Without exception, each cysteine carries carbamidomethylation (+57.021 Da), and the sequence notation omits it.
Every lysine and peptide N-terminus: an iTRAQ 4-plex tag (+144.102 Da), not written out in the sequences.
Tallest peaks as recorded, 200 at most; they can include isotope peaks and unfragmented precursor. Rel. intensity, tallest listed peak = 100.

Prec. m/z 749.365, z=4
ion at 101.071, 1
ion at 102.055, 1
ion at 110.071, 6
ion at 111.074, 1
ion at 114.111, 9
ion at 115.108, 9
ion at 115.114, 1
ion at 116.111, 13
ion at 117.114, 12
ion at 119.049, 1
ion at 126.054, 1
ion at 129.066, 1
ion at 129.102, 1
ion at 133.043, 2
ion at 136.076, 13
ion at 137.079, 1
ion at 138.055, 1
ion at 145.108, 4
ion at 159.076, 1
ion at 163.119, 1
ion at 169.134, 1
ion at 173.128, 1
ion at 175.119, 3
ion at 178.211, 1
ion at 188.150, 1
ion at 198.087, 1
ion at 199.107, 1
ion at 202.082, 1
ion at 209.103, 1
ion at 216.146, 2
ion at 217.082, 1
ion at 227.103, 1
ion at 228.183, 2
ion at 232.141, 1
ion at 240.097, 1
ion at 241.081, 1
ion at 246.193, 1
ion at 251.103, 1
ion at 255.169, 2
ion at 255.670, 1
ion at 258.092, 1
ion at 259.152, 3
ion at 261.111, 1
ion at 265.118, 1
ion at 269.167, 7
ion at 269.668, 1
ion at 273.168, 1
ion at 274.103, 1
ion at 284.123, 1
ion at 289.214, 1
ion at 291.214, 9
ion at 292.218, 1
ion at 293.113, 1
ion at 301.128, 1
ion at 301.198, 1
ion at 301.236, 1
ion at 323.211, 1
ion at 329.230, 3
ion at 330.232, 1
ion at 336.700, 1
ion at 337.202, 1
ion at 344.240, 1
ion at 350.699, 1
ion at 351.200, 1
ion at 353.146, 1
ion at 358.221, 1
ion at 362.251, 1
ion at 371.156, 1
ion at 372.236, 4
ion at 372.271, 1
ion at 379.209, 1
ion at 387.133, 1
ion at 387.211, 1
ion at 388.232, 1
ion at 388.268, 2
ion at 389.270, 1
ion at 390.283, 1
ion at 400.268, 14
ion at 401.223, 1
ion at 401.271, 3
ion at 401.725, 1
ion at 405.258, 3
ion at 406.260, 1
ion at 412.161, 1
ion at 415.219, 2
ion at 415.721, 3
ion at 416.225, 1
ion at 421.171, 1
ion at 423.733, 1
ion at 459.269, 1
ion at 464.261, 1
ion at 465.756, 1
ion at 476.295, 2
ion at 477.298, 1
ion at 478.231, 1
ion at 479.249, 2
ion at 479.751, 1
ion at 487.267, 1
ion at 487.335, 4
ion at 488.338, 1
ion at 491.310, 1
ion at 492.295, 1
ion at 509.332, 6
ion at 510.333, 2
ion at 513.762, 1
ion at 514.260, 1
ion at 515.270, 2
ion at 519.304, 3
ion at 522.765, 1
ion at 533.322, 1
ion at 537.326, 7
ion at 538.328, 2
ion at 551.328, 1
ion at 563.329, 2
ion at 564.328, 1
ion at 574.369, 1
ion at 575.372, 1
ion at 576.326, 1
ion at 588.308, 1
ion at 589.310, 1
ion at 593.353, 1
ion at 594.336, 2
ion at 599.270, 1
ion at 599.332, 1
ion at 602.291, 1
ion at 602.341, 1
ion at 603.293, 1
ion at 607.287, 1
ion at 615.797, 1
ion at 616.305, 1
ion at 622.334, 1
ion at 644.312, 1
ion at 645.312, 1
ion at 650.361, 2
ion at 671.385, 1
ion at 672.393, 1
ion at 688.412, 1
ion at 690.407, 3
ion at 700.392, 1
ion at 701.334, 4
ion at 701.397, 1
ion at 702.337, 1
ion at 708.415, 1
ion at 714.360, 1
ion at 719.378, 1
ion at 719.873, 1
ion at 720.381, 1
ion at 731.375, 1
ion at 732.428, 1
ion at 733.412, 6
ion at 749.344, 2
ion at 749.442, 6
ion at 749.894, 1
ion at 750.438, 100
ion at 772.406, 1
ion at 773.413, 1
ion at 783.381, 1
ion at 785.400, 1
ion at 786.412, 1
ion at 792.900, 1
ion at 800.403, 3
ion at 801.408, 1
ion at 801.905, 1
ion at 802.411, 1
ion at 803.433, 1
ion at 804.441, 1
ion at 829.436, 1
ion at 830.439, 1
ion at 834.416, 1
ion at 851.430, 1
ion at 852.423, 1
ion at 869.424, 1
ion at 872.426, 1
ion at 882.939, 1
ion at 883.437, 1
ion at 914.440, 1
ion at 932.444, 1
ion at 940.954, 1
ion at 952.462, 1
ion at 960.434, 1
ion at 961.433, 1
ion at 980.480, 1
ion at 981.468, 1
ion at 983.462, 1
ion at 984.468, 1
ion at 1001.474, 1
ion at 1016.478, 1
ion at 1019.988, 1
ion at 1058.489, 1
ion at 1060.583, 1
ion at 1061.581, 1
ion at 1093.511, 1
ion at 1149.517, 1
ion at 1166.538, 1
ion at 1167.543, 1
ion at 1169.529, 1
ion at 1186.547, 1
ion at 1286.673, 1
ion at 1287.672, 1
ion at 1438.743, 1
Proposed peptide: AIAHYEQSADYYKGEESNSSANK
Reliability: almost certain
Modified residues: only the fixed ones; Molecular formula: C121[13C]9H196N33[15N]3O45; Matched intensity: 44%; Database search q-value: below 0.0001
Fragment annotation: b3 (400.268), immonium Y (136.076), reporter ion (116.111), reporter ion (117.114), y1 (291.214), reporter ion (114.111), reporter ion (115.108), b4 (537.326), b4++ (269.167), immonium H (110.071), a4 (509.332), tag ion (145.108), b2 (329.230), y2 (405.258), b3 M+1 (401.271), y3 (476.295), b4 M+1 (538.328), b6++ (415.219), y5 (650.361), b7++ (479.249), y4 (563.329), a4 M+1 (510.333), b1 (216.146), immonium Y M+1 (137.079), y10 (1166.538), b4++ M+1 (269.668), y1 M+1 (292.218), b5++ (350.699), b6 (829.436), b10++ (615.797), y13++ (882.939), y3-NH3 (459.269), y13++ M+1 (883.437), b7++ M+1 (479.751), y10 M+1 (1167.543), y3 M+1 (477.298), b5++ M+1 (351.200), int SAD (274.103), b5 (700.392), a2 (301.236), b8-H2O++ (513.762), y11++ (719.873), b6 M+1 (830.439), a3 (372.271), y4 M+1 (564.328), a5 (672.393), int YE (293.113), int AH (209.103), int HY (301.128), y2-NH3 (388.232), immonium Q (101.071), int YE-CO (265.118), y7 (851.430), immonium E (102.055), y8 (980.480), int YEQ (421.171), y2 M+1 (406.260), int YYK (599.332), b8-H2O++ M+1 (514.260), int ES (217.082), b5 M+1 (701.397), y11 (1438.743), b10-NH3++ (607.287), b2 M+1 (330.232), y11++ M+1 (720.381), b8++ (522.765), a1 (188.150), int SN (202.082), int SA (159.076), int DYYK (714.360), reporter ion (115.114), immonium H M+1 (111.074), y12-NH3++ (792.900), int KGEE (588.308), int YKGE (622.334), y7-NH3 (834.416), y10-NH3 (1149.517)

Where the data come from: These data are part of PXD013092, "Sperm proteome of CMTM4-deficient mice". Taxon: Mus musculus. The sample: material: sperm; itraq mix: Cmtm4 knockout and wild type. Digestion of the proteins employed trypsin. Spectra from Q Exactive.